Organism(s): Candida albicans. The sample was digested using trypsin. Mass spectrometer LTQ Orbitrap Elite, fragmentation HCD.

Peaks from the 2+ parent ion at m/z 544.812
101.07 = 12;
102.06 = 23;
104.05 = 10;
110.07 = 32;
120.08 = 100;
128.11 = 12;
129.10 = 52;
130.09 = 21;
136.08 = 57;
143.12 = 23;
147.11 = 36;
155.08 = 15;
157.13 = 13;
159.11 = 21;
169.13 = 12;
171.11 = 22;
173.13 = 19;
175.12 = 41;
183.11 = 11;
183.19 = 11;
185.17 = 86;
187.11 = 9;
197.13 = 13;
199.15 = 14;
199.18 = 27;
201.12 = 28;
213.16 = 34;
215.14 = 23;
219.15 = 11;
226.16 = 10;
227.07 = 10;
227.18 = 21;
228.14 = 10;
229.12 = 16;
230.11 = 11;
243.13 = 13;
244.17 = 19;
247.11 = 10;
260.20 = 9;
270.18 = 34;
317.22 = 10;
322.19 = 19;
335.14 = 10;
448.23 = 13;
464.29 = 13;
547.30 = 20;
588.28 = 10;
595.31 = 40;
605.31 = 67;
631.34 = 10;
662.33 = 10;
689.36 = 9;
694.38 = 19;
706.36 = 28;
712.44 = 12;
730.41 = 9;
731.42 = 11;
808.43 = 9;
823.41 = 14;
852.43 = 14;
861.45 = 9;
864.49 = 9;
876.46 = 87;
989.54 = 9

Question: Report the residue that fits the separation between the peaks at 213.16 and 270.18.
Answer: Peak-to-peak difference 57.02; matches glycine (G), residue mass 57.02.

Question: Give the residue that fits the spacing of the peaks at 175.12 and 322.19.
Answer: The spacing comes out at 147.07. That corresponds to phenylalanine (F), residue mass 147.07.

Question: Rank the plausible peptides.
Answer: VLGLTPGEFR
Confidence: confident
Other contenders: none

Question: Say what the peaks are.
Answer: 102.06 Imm-E, 120.08 Imm-F, 175.12 y1, 185.17 a2, 213.16 b2, 270.18 b3, 322.19 y2, 588.28 y5-NH3, 605.31 y5, 706.36 y6, 876.46 y8, 989.54 y9

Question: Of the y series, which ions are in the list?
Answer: y1, y2, y5, y6, y8 and y9.